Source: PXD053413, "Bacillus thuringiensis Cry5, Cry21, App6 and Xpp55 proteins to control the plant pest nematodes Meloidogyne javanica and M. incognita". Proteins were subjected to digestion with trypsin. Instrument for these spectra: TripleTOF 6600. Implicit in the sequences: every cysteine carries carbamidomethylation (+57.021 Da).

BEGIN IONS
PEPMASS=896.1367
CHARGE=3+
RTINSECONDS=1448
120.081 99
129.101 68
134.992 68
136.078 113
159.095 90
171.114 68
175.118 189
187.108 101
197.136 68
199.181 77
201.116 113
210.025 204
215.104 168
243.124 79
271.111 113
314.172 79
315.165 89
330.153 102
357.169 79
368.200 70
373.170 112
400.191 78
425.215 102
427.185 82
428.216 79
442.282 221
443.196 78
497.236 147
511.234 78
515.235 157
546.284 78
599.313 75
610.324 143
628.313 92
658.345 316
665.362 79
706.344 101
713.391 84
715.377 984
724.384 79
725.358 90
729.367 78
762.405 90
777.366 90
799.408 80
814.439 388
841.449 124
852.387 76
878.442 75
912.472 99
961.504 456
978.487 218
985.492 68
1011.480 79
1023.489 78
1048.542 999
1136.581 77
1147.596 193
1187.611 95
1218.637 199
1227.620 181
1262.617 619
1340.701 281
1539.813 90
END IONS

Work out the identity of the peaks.
y1 175.118; y4 442.282; y6 658.345; y7 715.377; y8 814.439; y9 961.504; y10 1048.542; y11 1147.596; y12 1218.637; b2 215.104; b3 314.172; b4 428.216; b11 1227.620; b12 1340.701; b14 1539.813; b5-H2O 497.236; b6-H2O 610.324; b7-NH3 724.384; a2 187.108; int(AV) 171.114; int(NSI) 315.165; int(VGSE) 373.170; immonium F 120.081

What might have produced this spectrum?
DVVNSILENKDIQAVSFVGSEPVAR
Confidence in the match: 99%

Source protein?
Malonate-semialdehyde dehydrogenase 1 (iolA1, Q6HJ19), residues 212 to 236.

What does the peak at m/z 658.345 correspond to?
mz=658.345; ion=y6; description=the last 6 residues (SEPVAR), charge 1+

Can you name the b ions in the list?
b2, b3, b4, b11, b12 and b14.

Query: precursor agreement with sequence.
Since the calculated m/z is 896.1397, the error works out to -3.4 ppm.